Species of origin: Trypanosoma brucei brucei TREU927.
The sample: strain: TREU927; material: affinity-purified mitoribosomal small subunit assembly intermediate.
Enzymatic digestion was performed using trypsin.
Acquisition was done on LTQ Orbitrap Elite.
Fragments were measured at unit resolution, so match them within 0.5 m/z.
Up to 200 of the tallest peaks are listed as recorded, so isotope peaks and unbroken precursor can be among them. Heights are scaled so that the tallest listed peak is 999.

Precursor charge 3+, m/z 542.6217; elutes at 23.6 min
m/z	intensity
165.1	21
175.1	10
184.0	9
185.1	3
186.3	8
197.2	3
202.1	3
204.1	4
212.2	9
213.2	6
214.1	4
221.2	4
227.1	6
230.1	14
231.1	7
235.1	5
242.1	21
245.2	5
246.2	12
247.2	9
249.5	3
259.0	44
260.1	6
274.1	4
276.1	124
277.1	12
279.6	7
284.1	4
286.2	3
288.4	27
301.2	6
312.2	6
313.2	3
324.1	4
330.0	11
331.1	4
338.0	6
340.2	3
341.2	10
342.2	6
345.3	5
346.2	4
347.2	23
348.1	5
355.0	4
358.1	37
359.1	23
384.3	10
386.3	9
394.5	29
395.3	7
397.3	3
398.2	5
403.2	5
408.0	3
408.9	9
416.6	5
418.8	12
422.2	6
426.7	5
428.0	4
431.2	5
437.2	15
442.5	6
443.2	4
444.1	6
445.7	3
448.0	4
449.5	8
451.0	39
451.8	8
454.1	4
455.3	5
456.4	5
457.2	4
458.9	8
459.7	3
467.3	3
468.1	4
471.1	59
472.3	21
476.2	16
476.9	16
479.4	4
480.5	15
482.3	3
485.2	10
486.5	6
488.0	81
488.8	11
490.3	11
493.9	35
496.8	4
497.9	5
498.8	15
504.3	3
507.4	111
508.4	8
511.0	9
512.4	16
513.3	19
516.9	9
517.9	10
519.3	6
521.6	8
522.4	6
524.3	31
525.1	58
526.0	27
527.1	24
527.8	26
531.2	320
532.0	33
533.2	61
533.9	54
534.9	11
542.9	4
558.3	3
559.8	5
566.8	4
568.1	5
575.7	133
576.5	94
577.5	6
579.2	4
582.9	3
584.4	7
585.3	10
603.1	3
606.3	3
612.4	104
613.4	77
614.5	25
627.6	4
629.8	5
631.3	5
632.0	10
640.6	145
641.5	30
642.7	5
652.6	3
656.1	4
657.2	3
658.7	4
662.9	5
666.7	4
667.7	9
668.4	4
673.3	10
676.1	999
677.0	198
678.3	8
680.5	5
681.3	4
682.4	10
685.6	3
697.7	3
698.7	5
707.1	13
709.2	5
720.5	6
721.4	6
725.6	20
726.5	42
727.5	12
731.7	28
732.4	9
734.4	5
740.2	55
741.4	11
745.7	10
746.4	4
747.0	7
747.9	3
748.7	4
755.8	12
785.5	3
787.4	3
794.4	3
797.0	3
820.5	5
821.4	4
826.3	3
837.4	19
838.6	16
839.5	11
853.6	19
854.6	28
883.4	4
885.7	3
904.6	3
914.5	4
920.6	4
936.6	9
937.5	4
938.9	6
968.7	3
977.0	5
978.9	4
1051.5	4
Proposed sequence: FQAEHPELVPFRR
Confidence: high, 99%
Not ruled out: none in contention
Mods: none
Formula: C75H112N22O19
Precursor error: -2.5 ppm
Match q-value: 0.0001
Protein: Uncharacterized protein (Tb09.211.1880, Q38DW6)
Protein positions: 279-291
Organism: Trypanosoma brucei
Precursor neutral mass: 1624.843 Da
Order not fixed by the main ion series: E4-H5, P6-E7, L8-V9, P10-R12
Peaks accounted for:
b2 276.1
y4++ 288.4
b3 347.2
y6++ 394.5
y12-H2O+++ or y12-NH3+++ 488.0
y8++ 507.4
y10++ 640.6
y11++ 676.1
b12++ 726.5
y12++ 740.2